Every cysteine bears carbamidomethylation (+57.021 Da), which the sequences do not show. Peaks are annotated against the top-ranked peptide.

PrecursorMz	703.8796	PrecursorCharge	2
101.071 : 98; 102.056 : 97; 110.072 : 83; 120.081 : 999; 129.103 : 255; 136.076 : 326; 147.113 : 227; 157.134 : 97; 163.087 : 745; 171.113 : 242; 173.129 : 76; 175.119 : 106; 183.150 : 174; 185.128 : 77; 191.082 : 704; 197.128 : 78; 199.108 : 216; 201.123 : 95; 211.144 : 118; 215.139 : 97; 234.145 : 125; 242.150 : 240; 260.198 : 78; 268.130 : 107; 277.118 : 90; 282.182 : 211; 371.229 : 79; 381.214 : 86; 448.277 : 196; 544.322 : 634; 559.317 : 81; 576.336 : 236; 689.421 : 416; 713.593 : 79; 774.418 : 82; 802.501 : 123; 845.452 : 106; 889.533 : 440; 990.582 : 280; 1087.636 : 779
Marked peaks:
y1: 147.113
y2: 234.145
y4: 448.277
y5: 576.336
y6: 689.421
y7: 802.501
y8: 889.533
y9: 990.582
y10: 1087.636
y10++: 544.322
b1: 191.082
y1-H2O: 129.103
a1: 163.087
internal-PT-CO: 171.113
internal-SI-CO: 173.129
internal-TL-H2O: 197.128
internal-PT: 199.108
internal-SI: 201.123
internal-TL: 215.139
internal-LQ: 242.150
Imm-Q: 101.071
Imm-E: 102.056
Imm-F: 120.081
Leading candidate: [Carbamyl]-FEPTSILQTLSK (0.99)
Mods: carbamylation on the N-terminus
Mass error: -0.5 ppm
Matched intensity: 79%
Cleavages seen: 10 of 11
From protein: Acyl-coenzyme A synthetase ACSM3, mitochondrial (ACSM3, Q53FZ2)
Location: 306-317
Taxon: Homo sapiens

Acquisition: Derived from Homo sapiens. Experimental condition: material: kidney tissue; method: LC-MS/MS, Q Exactive HF. The proteins were cleaved with trypsin. Fragmentation mode: HCD.